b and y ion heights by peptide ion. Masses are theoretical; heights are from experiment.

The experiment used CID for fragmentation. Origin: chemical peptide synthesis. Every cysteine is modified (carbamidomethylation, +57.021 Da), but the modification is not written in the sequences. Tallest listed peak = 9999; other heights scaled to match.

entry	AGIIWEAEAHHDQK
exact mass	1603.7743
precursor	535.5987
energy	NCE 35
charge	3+
195.603  3 y3(2+) | 242.150  956 b3 | 275.171  489 y2 |
332.662  20 y5(2+) | 355.234  538 b4 | 368.180  100 y6(2+) |
390.198  35 y3 | 432.702  131 y7(2+) | 468.220  456 y8(2+) |
527.257  64 y4 | 541.313  47 b5 | 608.299  73 b11(2+) |
625.781  9999 y10(2+) | 664.316  41 y5 | 665.812  2722 b12(2+) |
670.356  106 b6 | 729.842  100 b13(2+) | 735.353  33 y6 |
741.393  37 b7 | 864.396  13 y7 | 870.436  32 b8 |
935.433  26 y8 | 941.473  13 b9 | 1078.532  6 b10
//

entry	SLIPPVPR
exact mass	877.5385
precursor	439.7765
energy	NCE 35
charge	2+
175.119  7 y1 | 201.123  1146 b2 | 234.650  42 y4(2+) |
272.172  123 y2 | 283.176  9999 y5(2+) | 314.207  3003 b3 |
339.719  2210 y6(2+) | 371.240  14 y3 | 396.261  9 y7(2+) |
411.260  155 b4 | 468.293  340 y4 | 565.346  6581 y5 |
607.381  85 b6 | 678.430  627 y6
//

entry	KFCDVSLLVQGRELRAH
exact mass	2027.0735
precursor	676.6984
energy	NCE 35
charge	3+
227.114  83 y2 | 276.118  156 b4(2+) | 276.171  156 b2 |
313.174  12 y5(2+) | 369.168  42 b6(2+) | 383.215  79 y3 |
391.225  81 y6(2+) | 436.201  78 b3 | 482.252  52 b8(2+) |
483.765  272 y8(2+) | 496.299  352 y4 | 533.299  118 y9(2+) |
551.228  551 b4 | 589.841  366 y10(2+) | 595.816  238 b10(2+) |
624.326  112 b11(2+) | 625.342  1896 y5 | 646.383  550 y11(2+) |
650.297  227 b5 | 689.899  1068 y12(2+) | 702.377  129 b12(2+) |
737.329  69 b6 | 739.434  2101 y13(2+) | 781.443  100 y6 |
796.947  1808 y14(2+) | 823.440  159 b14(2+) | 838.464  48 y7 |
850.413  321 b7 | 876.962  6337 y15(2+) | 901.491  117 b15(2+) |
937.009  175 b16(2+) | 950.497  9999 y16(2+) | 963.497  163 b8 |
966.523  41 y8 | 1062.565  64 b9 | 1178.675  48 y10 |
1190.624  15 b10
//